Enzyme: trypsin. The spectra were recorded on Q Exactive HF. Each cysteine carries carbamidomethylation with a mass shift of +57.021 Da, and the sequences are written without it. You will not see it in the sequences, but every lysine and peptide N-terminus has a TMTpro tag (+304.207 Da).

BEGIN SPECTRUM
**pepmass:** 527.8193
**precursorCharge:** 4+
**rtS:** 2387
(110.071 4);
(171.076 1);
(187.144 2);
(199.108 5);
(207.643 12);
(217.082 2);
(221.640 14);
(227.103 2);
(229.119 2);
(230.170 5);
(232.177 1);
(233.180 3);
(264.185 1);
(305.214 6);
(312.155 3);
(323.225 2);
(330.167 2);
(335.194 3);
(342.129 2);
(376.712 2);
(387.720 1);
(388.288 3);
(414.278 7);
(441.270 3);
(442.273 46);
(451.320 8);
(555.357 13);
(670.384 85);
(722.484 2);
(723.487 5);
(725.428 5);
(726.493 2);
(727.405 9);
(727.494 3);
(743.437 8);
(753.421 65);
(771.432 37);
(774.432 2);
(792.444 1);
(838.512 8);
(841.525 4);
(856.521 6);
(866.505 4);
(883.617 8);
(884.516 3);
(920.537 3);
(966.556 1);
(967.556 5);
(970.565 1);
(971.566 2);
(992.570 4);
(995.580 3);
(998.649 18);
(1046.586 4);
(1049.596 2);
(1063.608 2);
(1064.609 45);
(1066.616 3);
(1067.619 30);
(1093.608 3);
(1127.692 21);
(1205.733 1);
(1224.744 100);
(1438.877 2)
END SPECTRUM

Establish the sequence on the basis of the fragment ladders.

Precursor m/z 527.8193 at 4+ works out to 2107.248 Da neutral mass.

Reading from the C-terminal end, the y series starts at water plus a proton (19.018):
y1 451.320: +432.302 = K(+304.21)
y2 883.617: +432.297 = K(+304.21)
y3 998.649: +115.032 = D
y4 1127.692: +129.043 = E
y5 1224.744: +97.052 = P
y7 1438.877: +214.133 = a gap that fits L/I + T (order open)
End of the y ladder to MH+: 669.38 = an unassigned stretch

The b ions, taken from the N-terminus, build up from a proton (1.007):
b1 442.273: +441.266 = H with the terminal +304.21
b2 555.357: +113.084 = L/I
b3 670.384: +115.027 = D
b4 771.432: +101.048 = T
b5 884.516: +113.084 = L/I

The peptide assignment is HLDTIPEDKK, for which the calculated mass is 2107.246 Da. Caveat: nothing in these steps tells L from I.

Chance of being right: 99%
Fragment annotation: y5 at 1224.744, b3 at 670.384, b4-18 at 753.421, b1 at 442.273, b4 at 771.432, y4 at 1127.692, y3 at 998.649, b1^2 at 221.640, b2 at 555.357, y2 at 883.617, a4 at 743.437, y1 at 451.320, a1 at 414.278, a5 at 856.521, tag ion at 305.214, int PE-28 at 199.108, H immonium at 110.071, b5-18 at 866.505, int LDT-18 at 312.155, b5 at 884.516, int PEDK at 774.432, int DT at 217.082, int PED at 342.129, int LDT at 330.167, int LD at 229.119, y7 at 1438.877, int PE at 227.103